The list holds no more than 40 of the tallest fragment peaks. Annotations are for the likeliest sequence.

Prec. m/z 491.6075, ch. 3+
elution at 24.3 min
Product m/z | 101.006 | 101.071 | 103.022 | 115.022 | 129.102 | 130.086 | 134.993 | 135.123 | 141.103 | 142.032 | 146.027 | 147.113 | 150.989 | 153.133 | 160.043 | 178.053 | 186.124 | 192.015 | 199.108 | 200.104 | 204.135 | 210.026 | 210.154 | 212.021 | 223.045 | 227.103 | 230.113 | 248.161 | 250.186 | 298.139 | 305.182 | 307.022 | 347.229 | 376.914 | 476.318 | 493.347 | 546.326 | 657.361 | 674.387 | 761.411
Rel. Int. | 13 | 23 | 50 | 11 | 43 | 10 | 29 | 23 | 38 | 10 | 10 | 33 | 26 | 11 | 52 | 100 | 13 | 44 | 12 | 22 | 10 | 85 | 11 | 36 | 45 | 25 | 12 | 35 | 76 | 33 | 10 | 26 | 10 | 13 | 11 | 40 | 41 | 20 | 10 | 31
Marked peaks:
  147.113 y1
  248.161 y2
  347.229 y3
  546.326 y5
  674.387 y6
  761.411 y7
  186.124 b1
  129.102 y1-18
  130.086 y1-17
  657.361 y6-17
  101.071 Imm-Q
Proposed peptide: (cam)-KKPEATSQAQVTK
Estimated confidence: very low, 35%
Runners-up: K(cam)KPEATSQAQVTK (very low, 30%)

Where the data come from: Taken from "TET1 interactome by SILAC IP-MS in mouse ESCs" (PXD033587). The sample material stems from Mus musculus. Sample conditions: material: embryonic stem cells; silac mix: Tet1 FLAG IP (light) vs empty vector IP (heavy). The digesting enzyme was trypsin. MS/MS on LTQ Orbitrap Velos, fragmentation by HCD.